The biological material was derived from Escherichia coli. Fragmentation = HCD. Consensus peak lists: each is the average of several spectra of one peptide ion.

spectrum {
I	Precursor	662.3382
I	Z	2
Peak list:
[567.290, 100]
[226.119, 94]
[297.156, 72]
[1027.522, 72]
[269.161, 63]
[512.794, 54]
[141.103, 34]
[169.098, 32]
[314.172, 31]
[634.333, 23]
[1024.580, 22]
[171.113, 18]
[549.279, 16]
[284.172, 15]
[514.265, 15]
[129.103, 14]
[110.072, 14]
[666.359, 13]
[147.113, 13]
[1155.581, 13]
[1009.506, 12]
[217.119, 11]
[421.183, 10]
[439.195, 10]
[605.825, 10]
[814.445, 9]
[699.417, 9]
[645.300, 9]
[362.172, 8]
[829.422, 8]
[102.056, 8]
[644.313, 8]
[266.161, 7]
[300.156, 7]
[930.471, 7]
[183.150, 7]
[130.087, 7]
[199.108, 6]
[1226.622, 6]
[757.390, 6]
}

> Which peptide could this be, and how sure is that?
PAGAPTYVPGEHK
Certainty: 0.99

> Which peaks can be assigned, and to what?
102.056 is Imm-E, 110.072 is Imm-H, 129.103 is y1-H2O, 130.087 is y1-NH3, 141.103 is a2, 147.113 is y1, 169.098 is b2, 171.113 is PT-CO internal, 199.108 is PT internal, 226.119 is b3, 266.161 is y2-H2O, 269.161 is a4, 284.172 is y2, 297.156 is b4, 362.172 is PTY internal, 421.183 is PGEH internal, 514.265 is y9++, 549.279 is y5-H2O, 567.290 is y5, 666.359 is y6, 757.390 is b8, 829.422 is y7, 930.471 is y8, 1009.506 is y9-H2O, 1027.522 is y9, 1155.581 is y11, 1226.622 is y12

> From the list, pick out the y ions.
y1, y2, y5, y6, y7, y8, y9, y11 and y12.

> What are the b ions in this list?
b2, b3, b4 and b8.

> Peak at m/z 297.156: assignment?
Peak m/z 297.156 -> b4: the first 4 residues (PAGA), charge 1+.